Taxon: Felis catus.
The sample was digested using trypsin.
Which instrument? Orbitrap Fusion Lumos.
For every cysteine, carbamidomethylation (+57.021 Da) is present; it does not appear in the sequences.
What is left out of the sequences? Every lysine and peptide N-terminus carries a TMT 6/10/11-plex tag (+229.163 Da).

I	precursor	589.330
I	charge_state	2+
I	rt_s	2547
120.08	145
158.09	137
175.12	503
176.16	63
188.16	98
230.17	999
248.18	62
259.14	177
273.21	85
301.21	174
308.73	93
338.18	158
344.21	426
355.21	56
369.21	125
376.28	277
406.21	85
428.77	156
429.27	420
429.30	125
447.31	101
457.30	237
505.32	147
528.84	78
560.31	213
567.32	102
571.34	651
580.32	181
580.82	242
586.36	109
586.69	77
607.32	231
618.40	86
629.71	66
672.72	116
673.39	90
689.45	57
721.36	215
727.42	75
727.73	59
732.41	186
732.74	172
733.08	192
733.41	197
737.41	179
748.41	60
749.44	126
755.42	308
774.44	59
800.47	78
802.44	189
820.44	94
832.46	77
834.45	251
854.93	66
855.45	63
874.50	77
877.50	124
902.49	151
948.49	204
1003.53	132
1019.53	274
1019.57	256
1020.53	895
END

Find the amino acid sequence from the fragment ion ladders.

The neutral mass calculated from the precursor m/z 589.330 and charge 2+ is 1176.645 Da.

y ladder as read from the C-terminus, with water plus a proton (19.018) as the base:
y1 175.12: +156.10 = R
y(n) 607.32: +432.20 = residues not identified by this step
y(n) 721.36: +114.04 = N
y(n) 834.45: +113.09 = L/I
Last y ion to MH+: 343.20 = N with the terminal +229.16

b series, read from the N-terminus, starting from a proton (1.007):
b1 344.21: +343.20 = N with the terminal +229.16
b2 457.30: +113.09 = L/I
b3 571.34: +114.04 = N
b5 755.42: +184.08 = possibly P + S
b6 902.49: +147.07 = F
b7 1003.53: +101.04 = T
From the last b ion to the whole peptide (MH+, less water): 156.11 = R

From these steps alone: NLN(184.08 Da)FTR. I and L are not distinguished.

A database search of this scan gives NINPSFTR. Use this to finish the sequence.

PS accounts for the 184.08 gap (calc. 184.085).
Peptide mass: 1176.645 Da (calculated).

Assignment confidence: confident
Peak identities: 230.17 (intact tag), 571.34 (b3), 175.12 (y1), 344.21 (b1), 755.42 (b5), 834.45 (y7), 580.82 (parent-NH3(2+)), 457.30 (b2), 607.32 (y5), 721.36 (y6), 580.32 (parent-H2O(2+)), 737.41 (b5-H2O), 259.14 (y2-NH3), 902.49 (b6), 120.08 (Imm-F), 158.09 (y1-NH3), 1003.53 (b7), 429.30 (a2), 406.21 (y3-NH3), 874.50 (a6)